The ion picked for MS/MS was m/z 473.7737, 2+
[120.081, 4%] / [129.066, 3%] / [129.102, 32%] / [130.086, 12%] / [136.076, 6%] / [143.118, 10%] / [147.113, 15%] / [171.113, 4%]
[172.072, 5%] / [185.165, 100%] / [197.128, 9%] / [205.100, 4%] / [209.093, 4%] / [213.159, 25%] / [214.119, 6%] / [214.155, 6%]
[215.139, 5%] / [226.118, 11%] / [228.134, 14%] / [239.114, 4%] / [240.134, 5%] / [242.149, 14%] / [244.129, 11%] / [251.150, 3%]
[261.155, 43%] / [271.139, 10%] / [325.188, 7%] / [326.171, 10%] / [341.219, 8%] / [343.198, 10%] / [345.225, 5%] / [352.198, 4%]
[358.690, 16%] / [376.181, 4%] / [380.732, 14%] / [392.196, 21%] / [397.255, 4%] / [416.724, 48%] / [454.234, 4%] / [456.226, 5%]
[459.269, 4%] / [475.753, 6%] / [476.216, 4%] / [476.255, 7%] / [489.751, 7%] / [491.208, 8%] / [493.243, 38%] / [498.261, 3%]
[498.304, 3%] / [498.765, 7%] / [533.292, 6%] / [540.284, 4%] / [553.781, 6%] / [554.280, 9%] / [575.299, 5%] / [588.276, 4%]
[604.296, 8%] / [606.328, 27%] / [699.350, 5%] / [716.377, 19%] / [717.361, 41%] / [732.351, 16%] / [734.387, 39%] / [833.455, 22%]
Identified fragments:
147.113,y_1 +K
261.155,y_2 +N
392.196,y_3 +M
493.243,y_4 +T
606.328,y_5 +L
734.387,y_6 +Q
833.455,y_7 +V
213.159,b_2 +IV
341.219,b_3 +Q
129.102,y_1-H2O
130.086,y_1-NH3
244.129,y_2-NH3
476.216,y_4-NH3
716.377,y_6-H2O
717.361,y_6-NH3
358.690,y_6-H2O++
185.165,a_2
197.128,internal LT-H2O
214.155,internal QL-CO
215.139,internal LT
228.134,internal VQ
242.149,internal QL
325.188,internal QLT-H2O
343.198,internal QLT
Call: IVQLTMNK, probability 99%
Monoisotopic mass: 945.5317 Da
Precursor error: +1.2 ppm
Backbone bonds with an ion: 7 of 7
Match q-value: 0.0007
Protein match: Proline-, glutamic acid- and leucine-rich protein 1-like isoform X1 (LOC113497688, A0A7E5VXV9)
Neutral mass: 945.533 Da
Residues whose order the peaks leave open: none

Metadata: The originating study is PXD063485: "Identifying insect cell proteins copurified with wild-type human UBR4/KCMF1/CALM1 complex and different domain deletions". The specimen is from Trichoplusia ni. Sample conditions: strain: High Five cells; material: purified recombinant human UBR4/KCMF1/CALM1 complex with copurified insect proteins; extract: HisTrap affinity and size-exclusion purification. The proteins had been digested by trypsin. Measured on Orbitrap Exploris 480 (HCD).